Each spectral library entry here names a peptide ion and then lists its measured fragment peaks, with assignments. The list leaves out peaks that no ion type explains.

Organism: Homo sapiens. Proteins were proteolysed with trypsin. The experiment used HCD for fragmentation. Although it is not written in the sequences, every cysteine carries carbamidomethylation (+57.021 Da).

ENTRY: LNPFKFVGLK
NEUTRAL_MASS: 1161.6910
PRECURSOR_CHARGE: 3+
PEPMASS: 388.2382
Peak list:
	838.520: 598 y7+
	691.451: 748 y6+
	563.356: 511 y5+
	525.310: 83 y9++
	520.294: 58 internal PFKF
	516.802: 109 y9-NH3++
	468.290: 1000 y8++
	419.764: 123 y7++
	416.286: 301 y4+
	373.224: 142 internal PFK
	317.219: 513 y3+
	312.529: 100 y8+++
	304.165: 149 internal FVG
	276.171: 119 internal FK
	260.198: 89 y2+
	245.129: 238 internal PF
	228.135: 450 b2+
	217.134: 706 internal PF-CO
	211.108: 449 b2-NH3+
	200.140: 221 a2+
	159.113: 67 y3++
	147.113: 524 y1+
	130.087: 354 y1-NH3+
	129.103: 823 y1-H2O+
	120.081: 992 F immonium
P(correct): 99%

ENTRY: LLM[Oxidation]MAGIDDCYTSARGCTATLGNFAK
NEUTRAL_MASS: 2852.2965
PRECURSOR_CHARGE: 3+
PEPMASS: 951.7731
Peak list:
	1314.078: 135 y24++
	1175.034: 596 y22++
	1139.517: 1000 y21++
	1110.998: 168 y20++
	1054.466: 438 y19++
	997.450: 210 y18++ isotope
	996.950: 137 y18++
	939.437: 166 y17++
	649.363: 52 y6+
	633.307: 78 b6+
	576.290: 111 b5+
	569.311: 58 b6-CH4SO+
	548.295: 79 a5+
	536.284: 112 y5+
	512.289: 67 b5-CH4SO+
	505.253: 65 b4+
	463.201: 143 internal LM[Oxidation]MA
	392.166: 55 internal LM[Oxidation]M
	374.211: 481 b3+
	365.219: 78 y3+
	350.121: 186 internal M[Oxidation]MA
	279.083: 195 internal M[Oxidation]M
	261.127: 99 internal LM[Oxidation]
	227.176: 219 b2+
	218.150: 84 y2+
	203.085: 220 internal MA
	199.181: 380 a2+
	147.113: 185 y1+
	136.076: 81 Y immonium
	130.086: 75 y1-NH3+
	129.102: 124 y1-H2O+
	120.081: 121 F immonium
P(correct): 98%